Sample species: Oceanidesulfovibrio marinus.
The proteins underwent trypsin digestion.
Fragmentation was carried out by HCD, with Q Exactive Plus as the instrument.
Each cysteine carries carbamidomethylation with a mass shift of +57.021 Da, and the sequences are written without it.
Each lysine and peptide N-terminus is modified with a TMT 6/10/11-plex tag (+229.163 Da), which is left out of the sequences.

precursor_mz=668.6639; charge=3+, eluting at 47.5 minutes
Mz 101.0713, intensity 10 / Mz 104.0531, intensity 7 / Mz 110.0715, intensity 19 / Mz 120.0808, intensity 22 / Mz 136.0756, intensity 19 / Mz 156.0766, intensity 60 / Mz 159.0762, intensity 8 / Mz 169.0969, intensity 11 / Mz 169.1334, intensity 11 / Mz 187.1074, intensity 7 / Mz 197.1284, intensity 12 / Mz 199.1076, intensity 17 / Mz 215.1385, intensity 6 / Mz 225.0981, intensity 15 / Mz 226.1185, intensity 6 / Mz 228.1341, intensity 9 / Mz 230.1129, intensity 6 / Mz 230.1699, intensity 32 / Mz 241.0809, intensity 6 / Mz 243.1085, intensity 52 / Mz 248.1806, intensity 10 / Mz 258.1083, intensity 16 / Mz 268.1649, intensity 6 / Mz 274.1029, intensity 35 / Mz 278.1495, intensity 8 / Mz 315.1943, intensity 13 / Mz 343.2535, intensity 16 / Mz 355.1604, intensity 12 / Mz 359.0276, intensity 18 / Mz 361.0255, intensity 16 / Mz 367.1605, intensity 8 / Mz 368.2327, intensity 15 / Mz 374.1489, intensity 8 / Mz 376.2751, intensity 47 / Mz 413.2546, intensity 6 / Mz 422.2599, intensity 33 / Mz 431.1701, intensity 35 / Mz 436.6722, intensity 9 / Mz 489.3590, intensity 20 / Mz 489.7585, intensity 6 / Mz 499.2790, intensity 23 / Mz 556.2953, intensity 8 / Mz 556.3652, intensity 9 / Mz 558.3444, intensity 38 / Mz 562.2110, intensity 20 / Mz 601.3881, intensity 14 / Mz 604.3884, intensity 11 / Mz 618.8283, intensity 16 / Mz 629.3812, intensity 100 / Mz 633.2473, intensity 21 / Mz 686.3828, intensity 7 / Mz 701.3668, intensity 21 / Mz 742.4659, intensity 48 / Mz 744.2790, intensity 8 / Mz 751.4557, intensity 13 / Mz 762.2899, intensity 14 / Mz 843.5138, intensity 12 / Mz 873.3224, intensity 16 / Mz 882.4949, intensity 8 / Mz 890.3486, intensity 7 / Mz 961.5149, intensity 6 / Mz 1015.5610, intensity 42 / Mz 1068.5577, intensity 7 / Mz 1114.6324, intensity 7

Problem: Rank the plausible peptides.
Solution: LTNALTGDVQEAMGMSH
Conf.: 0.99

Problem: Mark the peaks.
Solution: {"101.0713": "immonium Q", "104.0531": "immonium M", "110.0715": "immonium H", "156.0766": "y1+", "159.0762": "int. TG", "197.1284": "int. LT-H2O", "215.1385": "int. LT", "225.0981": "y2-H2O+", "228.1341": "int. VQ", "230.1129": "int. QE-CO", "230.1699": "intact tag", "243.1085": "y2+", "258.1083": "int. QE", "274.1029": "int. TGD", "343.2535": "b1+", "374.1489": "y3+", "431.1701": "y4+", "436.6722": "y8-H2O++", "558.3444": "b3+", "562.2110": "y5+", "601.3881": "a4+", "629.3812": "b4+", "633.2473": "y6+", "742.4659": "b5+", "744.2790": "y7-H2O+", "762.2899": "y7+", "843.5138": "b6+", "873.3224": "y8-NH3+", "890.3486": "y8+", "1015.5610": "b8+", "1114.6324": "b9+"}

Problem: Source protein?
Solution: Phosphoenolpyruvate synthase (E8L03_10395, A0ABX6NGQ3), residues 505 to 521 (shared; other genes: 1).

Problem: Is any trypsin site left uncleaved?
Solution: Missed sites: 0.